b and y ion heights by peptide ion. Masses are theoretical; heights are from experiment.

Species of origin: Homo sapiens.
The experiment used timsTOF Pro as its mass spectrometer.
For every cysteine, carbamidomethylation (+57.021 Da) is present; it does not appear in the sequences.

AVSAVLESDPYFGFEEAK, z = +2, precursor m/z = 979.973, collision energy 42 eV
  258.1448   0.57 "b3"
  329.1819   1.00 "b4"
  347.1925   0.59 "y3"
  428.2504   0.71 "b5"
  670.3770   0.55 "b7"
  680.3250   0.82 "y6"
  757.4091   0.64 "b8"
  827.3934   0.66 "y7"
  872.4360   0.60 "b9"
  1087.5095   0.57 "y9"
  1202.5364   0.40 "y10"
  1289.5685   0.79 "y11"
  1418.6111   0.08 "y12"
  1531.6951   0.21 "y13"

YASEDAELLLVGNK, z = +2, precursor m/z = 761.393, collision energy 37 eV
  235.1077   0.51 "b2"
  318.1772   0.46 "y3"
  417.2456   0.45 "y4"
  530.3297   0.32 "y5"
  643.4138   0.49 "y6"
  756.4978   1.00 "y7"
  879.3730   0.33 "b8"
  885.5404   0.29 "y8"
  956.5775   0.98 "y9"
  992.4571   0.50 "b9"
  1071.6045   0.31 "y10"
  1105.5411   0.24 "b10"
  1200.6471   0.22 "y11"
  1287.6791   0.22 "y12"

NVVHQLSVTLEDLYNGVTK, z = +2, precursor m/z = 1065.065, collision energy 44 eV
  578.3045   0.42 "b5"
  681.3566   0.42 "y6"
  691.3886   0.51 "b6"
  778.4206   0.46 "b7"
  909.4677   1.00 "y8"
  1252.6420   0.26 "y11"

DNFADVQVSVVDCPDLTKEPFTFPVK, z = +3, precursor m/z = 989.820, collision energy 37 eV
  377.1456   0.35 "b3"
  563.2096   0.22 "b5"
  662.2780   0.06 "b6"
  790.3366   0.30 "b7"
  835.4713   0.55 "y7"
  889.4050   0.22 "b8"
  996.5110   0.59 "y17^2+"
  1040.0270   0.57 "y18^2+"
  1089.5612   1.00 "y19^2+"
  1153.5905   0.43 "y20^2+"
  1260.6382   0.64 "y22^2+"

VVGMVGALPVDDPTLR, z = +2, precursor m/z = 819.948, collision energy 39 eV
  256.1656   0.47 "b3"
  387.2061   0.42 "b4"
  389.2507   0.11 "y3"
  486.2745   0.42 "b5"
  486.3035   0.63 "y4"
  601.3304   0.32 "y5"
  614.3331   0.34 "b7"
  727.4171   0.72 "b8"
  815.4258   0.27 "y7"
  912.4785   1.00 "y8"
  1025.5626   0.17 "y9"
  1096.5997   0.36 "y10"
  1153.5922   0.16 "b12"
  1153.6212   0.37 "y11"
  1252.6896   0.21 "y12"

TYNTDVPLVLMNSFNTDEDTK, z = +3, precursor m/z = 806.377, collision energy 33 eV
  694.3043   0.64 "b6"
  822.3476   0.47 "y7"
  904.4411   1.00 "b8"
  969.4160   0.52 "y8"
  1003.5095   0.50 "b9"
  1056.4480   0.20 "y9"